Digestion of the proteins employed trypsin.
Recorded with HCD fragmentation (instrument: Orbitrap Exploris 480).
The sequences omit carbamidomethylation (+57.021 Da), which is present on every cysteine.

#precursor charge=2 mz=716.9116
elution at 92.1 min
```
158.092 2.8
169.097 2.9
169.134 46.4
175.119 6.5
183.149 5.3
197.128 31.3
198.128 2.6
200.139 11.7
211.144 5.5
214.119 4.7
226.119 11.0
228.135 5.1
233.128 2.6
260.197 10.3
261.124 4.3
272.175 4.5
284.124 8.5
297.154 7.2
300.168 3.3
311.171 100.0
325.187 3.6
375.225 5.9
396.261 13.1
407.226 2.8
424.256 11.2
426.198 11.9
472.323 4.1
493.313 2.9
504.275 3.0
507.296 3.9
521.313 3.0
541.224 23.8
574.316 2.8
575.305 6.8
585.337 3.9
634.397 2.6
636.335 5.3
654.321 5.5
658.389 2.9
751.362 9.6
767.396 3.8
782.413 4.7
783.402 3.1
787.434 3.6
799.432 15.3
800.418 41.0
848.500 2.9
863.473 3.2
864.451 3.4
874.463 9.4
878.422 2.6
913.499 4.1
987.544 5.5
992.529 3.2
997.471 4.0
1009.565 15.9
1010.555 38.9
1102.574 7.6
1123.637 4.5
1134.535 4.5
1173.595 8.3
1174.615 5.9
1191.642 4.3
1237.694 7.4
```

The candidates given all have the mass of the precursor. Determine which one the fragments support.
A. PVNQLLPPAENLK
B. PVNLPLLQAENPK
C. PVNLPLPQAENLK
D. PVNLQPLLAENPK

Answer C: PVNLPLPQAENLK. Ion types: b and y; matched: 4 for A, 7 for B, 9 for C and 4 for D.

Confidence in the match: confident, 99%
Annotation: 260.197 y2 | 574.316 y5 | 799.432 y7 | 1009.565 y9 | 197.128 b2 | 311.171 b3 | 424.256 b4 | 521.313 b5 | 634.397 b6 | 782.413 y7-NH3 | 992.529 y9-NH3 | 407.226 b4-NH3 | 504.275 b5-NH3 | 169.134 a2 | 396.261 a4 | 493.313 a5 | 183.149 internal LP-CO | 200.139 internal NL-CO | 211.144 internal LP | 214.119 internal VN | 226.119 internal PQ | 228.135 internal NL | 297.154 internal PQA | 325.187 internal NLP | 426.198 internal PQAE | 507.296 internal PLPQA | 636.335 internal PLPQAE
Looks chimeric with: YPADLSEADLLAR (2+, m/z 717.37): 175.119 y1 | 261.124 b2 | 472.323 y4 | 658.389 y6 | 787.434 y7 | 874.463 y8 | 987.544 y9 | 1102.574 y10